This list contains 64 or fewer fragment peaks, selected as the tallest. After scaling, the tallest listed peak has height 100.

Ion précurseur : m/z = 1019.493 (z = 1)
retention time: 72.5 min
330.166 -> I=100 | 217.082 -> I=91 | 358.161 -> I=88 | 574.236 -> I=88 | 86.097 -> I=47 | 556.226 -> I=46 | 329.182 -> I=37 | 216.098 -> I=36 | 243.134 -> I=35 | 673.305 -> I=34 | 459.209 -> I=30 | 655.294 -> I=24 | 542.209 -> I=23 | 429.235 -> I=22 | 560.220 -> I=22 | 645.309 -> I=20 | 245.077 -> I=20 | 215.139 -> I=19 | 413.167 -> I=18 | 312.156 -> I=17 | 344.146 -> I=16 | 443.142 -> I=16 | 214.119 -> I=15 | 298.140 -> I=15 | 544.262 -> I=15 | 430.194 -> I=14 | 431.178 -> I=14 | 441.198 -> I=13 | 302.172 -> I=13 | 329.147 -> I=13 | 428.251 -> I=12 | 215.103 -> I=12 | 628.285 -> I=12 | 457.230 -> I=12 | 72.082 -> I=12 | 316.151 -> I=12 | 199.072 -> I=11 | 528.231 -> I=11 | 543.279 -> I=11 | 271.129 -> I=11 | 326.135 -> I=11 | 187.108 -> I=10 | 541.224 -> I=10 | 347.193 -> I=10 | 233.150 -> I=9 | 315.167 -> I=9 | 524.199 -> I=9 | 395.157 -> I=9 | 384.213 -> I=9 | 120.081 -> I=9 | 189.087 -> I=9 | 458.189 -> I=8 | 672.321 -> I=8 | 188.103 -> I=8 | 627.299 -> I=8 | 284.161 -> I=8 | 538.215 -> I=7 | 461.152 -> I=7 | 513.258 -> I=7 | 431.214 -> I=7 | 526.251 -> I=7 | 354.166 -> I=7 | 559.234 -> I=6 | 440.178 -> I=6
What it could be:
- SEIEDVNTL | near certain, 99%
PTMs: none | Chemical formula: C42H70N10O19 | Theoretical neutral mass: 1018.4819 Da | Backbone bonds with an ion: 6 of 8 | From protein: FK506-binding protein 15 (FKBP15, Q5T1M5) | Residues: 388-396 | Observed mass: 1018.486 Da | Order not fixed by the main ion series: S1-E2, T8-L9
Annotation:
mz,ion
233.150,y2
347.193,y3
217.082,b2
330.166,b3
459.209,b4
574.236,b5
673.305,b6
215.139,y2-18
329.182,y3-18
428.251,y4-18
429.235,y4-17
543.279,y5-18
544.262,y5-17
672.321,y6-18
441.198,b4-18
556.226,b5-18
655.294,b6-18
189.087,a2
302.172,a3
431.214,a4
645.309,a6
187.108,int. DV-28
188.103,int. NT-28
214.119,int. VN
215.103,int. DV
216.098,int. NT
243.134,int. EI
245.077,int. ED
315.167,int. VNT
326.135,int. EDV-18
329.147,int. DVN
344.146,int. EDV
358.161,int. IED
430.194,int. DVNT
457.230,int. IEDV
458.189,int. EDVN
72.082,immonium V
86.097,immonium L/I

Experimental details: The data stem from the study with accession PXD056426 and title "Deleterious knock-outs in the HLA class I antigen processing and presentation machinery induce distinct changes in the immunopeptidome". Origin (species): Homo sapiens. Conditions of this sample: strain: HAP1; material: cultured cells; extract: HLA class I immunopeptides (W6/32 immunoprecipitation). Prep note: protease digestion skipped. Instrument: Q Exactive HF, HCD.